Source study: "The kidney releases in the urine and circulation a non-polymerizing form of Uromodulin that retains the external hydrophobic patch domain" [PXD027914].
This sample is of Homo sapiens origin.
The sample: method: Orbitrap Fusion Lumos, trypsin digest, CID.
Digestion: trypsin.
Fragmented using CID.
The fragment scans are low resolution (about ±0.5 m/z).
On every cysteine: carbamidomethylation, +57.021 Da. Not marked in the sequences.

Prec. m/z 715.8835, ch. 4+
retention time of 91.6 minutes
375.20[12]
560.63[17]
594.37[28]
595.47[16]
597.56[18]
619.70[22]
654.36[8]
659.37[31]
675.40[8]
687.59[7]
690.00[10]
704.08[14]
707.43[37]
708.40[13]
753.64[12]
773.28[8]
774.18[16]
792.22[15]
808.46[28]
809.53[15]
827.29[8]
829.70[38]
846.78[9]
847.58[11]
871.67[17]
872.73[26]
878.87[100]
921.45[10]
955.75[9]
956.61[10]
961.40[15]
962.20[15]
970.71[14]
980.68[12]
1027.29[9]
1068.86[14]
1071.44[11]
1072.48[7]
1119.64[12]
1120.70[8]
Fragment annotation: b3 at 375.20, y5 at 594.37, y17^3 at 597.56, y6 at 707.43, y6 isotope at 708.40, y21^3 at 753.64, y14^2 at 774.18, y7 at 808.46, y23^3 at 829.70, b16^2 at 871.67, y24^3 at 878.87, y8 at 921.45, b18^2 at 970.71, b19^2 at 1027.29, b9 at 1071.44, b9 isotope at 1072.48, y10 at 1119.64
Putative IDs:
1. NLFLN[+0.9840]HSEN[+0.9840]ATAKDIAPTLTLYVGKK (tentative, 55%)
2. N[+0.9840]LFLNHSEN[+0.9840]ATAKDIAPTLTLYVGKK (doubtful, 25%)
3. N[+0.9840]LFLN[+0.9840]HSENATAKDIAPTLTLYVGKK (doubtful, 10%)
Precursor neutral mass: 2859.505 Da